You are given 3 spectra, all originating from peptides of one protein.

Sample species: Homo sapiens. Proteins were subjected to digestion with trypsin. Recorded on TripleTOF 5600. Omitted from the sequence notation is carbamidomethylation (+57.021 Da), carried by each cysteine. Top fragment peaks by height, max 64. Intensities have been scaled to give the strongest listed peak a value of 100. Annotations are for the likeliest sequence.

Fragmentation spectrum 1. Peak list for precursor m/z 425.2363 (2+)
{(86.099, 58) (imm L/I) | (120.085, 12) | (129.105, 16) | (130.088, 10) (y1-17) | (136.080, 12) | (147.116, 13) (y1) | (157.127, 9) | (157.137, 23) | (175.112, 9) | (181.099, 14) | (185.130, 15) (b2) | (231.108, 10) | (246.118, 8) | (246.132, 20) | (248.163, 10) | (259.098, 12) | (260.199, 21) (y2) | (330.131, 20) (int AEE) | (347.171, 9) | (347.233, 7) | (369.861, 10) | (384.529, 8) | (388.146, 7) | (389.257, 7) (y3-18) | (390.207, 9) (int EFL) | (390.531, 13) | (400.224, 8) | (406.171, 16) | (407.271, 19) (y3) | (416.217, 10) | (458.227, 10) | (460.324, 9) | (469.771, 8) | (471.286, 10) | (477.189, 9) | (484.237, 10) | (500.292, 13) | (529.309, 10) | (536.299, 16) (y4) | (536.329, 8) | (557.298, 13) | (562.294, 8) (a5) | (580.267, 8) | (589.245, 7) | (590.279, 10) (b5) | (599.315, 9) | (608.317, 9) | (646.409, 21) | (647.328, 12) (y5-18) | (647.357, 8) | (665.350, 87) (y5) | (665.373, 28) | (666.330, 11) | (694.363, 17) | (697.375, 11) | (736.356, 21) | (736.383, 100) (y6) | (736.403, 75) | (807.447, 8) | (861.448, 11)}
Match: LAEEFLK (99%)

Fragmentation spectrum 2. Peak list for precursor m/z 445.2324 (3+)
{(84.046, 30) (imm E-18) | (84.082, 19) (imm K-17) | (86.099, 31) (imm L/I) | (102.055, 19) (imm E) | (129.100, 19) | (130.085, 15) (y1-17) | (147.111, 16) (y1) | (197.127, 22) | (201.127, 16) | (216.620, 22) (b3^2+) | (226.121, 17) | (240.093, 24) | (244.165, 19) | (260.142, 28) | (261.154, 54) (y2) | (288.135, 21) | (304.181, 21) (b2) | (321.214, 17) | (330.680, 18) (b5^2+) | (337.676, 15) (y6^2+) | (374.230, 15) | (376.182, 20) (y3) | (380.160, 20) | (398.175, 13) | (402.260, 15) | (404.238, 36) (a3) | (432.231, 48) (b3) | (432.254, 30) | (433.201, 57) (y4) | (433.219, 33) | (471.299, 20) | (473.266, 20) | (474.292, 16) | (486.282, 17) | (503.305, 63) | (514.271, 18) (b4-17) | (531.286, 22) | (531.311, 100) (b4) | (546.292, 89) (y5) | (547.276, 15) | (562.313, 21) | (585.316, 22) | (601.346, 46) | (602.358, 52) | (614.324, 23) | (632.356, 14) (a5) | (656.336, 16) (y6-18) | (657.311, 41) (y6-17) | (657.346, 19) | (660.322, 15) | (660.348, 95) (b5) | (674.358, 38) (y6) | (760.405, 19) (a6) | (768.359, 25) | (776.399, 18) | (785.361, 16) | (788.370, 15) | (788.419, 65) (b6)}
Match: RFQVEQIGDNK (99%)

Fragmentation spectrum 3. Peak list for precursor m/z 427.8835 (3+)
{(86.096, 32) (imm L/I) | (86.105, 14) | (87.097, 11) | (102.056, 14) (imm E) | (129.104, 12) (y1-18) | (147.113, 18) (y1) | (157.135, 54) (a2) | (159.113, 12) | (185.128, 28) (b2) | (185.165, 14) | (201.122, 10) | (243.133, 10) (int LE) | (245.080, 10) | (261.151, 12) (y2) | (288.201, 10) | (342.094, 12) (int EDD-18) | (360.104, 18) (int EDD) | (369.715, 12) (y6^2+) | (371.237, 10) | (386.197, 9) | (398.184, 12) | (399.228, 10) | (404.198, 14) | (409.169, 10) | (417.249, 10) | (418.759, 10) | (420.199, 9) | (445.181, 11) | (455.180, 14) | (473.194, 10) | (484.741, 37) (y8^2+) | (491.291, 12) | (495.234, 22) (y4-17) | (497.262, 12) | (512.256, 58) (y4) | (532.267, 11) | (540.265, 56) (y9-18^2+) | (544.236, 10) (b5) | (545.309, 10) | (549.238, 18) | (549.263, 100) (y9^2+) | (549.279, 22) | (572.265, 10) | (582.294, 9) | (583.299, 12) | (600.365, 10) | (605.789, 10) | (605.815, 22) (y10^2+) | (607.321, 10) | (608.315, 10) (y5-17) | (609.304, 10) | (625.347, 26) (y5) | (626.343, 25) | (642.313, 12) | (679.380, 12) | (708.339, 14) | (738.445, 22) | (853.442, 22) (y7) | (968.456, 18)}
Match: ALEDDIINHNK (99%)

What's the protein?
Dystonin (DST, Q03001).